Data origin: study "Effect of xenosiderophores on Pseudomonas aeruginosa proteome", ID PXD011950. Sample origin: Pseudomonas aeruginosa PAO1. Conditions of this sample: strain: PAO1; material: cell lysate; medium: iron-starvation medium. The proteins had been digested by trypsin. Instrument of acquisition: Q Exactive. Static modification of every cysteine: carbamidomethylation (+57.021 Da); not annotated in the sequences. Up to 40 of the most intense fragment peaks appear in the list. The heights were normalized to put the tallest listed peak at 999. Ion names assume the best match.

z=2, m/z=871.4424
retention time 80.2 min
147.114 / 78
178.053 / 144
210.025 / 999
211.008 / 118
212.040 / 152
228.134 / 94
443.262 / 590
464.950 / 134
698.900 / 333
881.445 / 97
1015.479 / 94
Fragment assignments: 147.114 y1 +K, 443.262 y4 +PQA, 228.134 b2 +LN
Sequences that fit:
1. LNAGQCYIEHIPQAK (confidence 0.60)
2. none of these (confidence 0.40)
Measured neutral mass: 1740.870 Da